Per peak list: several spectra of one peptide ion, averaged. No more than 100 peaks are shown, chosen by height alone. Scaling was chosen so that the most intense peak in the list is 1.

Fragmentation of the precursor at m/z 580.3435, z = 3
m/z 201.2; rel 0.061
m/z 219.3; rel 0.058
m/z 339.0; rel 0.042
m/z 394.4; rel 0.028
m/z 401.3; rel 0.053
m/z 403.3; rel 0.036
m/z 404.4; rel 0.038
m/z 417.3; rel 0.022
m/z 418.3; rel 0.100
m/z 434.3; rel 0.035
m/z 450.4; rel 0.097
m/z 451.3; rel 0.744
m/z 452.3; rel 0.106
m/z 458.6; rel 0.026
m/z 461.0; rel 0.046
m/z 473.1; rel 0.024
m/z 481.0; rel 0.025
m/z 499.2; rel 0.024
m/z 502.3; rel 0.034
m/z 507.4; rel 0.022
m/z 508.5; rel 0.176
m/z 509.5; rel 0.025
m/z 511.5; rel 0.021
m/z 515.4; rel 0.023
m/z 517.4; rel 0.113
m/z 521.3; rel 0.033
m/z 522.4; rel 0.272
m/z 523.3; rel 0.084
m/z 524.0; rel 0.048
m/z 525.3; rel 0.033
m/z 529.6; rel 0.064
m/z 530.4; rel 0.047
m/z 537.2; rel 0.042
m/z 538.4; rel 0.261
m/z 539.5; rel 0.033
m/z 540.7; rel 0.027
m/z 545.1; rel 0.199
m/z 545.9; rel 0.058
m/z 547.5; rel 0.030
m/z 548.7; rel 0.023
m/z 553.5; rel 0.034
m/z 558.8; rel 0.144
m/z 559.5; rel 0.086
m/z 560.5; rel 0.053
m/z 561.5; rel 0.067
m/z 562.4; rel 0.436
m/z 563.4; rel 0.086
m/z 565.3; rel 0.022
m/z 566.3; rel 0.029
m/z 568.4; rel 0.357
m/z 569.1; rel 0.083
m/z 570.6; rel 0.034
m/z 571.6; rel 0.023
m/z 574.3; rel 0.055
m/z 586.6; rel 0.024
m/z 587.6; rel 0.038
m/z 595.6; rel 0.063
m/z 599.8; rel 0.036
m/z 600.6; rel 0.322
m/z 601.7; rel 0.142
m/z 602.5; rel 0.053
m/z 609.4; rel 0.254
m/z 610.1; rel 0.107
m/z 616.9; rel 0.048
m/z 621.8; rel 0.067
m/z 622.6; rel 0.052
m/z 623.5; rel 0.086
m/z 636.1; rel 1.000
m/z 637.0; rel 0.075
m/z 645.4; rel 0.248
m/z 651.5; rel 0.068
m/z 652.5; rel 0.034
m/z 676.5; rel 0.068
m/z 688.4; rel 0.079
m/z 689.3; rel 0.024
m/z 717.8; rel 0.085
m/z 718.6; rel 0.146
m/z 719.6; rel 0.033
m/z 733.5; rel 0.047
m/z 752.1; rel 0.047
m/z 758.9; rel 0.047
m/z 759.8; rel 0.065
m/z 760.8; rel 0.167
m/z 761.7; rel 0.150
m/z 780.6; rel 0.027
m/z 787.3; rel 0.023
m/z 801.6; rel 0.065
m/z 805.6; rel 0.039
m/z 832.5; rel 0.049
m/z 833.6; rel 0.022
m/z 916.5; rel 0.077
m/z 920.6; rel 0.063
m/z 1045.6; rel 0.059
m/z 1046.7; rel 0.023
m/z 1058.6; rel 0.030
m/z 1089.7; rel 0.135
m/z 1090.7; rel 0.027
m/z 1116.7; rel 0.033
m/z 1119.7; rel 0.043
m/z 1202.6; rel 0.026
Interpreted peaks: 451.3 -> y1, 522.4 -> y2, 623.5 -> y3, 418.3 -> b1, 517.4 -> b2, 688.4 -> b4, 801.6 -> b5, 401.3 -> b5 2+, 916.5 -> b6, 1045.6 -> b7, 1116.7 -> b8, 558.8 -> b8 2+, 609.4 -> b9 2+, 434.3 -> y1-NH3, 676.5 -> y4-H2O, 600.6 -> b9-H2O 2+, 636.1 -> b10-H2O 2+, 452.3 -> y1 13C, 689.3 -> b4 13C, 1046.7 -> b7 13C
ID: (+304.21)-LVGNIDEATAK(+304.21)
Assignment confidence: 99%
Elemental formula: C62[13C]14H131N19[15N]2O24
Protein's organism: Arabidopsis thaliana
Stretches of unproven order: G3-N4

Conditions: The material is from Arabidopsis thaliana. Fragmentation technique: CID. Fragments were measured at unit resolution, so match them within 0.5 m/z.